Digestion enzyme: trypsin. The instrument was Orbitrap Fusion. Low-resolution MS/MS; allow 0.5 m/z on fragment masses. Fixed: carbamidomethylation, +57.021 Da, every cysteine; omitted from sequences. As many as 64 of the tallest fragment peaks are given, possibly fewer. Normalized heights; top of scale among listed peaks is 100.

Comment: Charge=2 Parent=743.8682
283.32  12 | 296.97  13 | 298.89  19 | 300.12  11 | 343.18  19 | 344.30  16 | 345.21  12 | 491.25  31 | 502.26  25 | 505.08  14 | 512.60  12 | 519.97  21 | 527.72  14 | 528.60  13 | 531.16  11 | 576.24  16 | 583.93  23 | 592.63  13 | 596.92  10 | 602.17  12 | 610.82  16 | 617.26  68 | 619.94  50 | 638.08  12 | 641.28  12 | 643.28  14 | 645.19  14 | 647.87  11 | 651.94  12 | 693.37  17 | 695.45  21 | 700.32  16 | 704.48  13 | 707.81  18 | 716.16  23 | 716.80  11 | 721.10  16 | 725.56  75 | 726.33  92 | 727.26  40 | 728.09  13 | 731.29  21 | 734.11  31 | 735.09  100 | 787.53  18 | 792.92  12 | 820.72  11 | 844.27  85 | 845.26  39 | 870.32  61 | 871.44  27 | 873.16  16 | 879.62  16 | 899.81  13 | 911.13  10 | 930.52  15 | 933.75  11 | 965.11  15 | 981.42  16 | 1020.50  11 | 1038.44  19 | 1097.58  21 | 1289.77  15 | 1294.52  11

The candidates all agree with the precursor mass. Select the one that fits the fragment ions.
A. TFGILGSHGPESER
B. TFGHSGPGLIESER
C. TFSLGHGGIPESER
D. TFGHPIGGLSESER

Answer: C (TFSLGHGGIPESER).

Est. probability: 99%
Fragment annotation: 617.26 = y5; 844.27 = y8; 981.42 = y9; 491.25 = y9++; 1038.44 = y10; 576.24 = y11++; 619.94 = y12++; 693.37 = y13++; 643.28 = b6; 700.32 = b7; 870.32 = b9; 1294.52 = b13-H2O; 519.97 = y4 or y10++; 735.09 = precursor-H2O++; 845.26 = y8 isotope; 871.44 = b9 isotope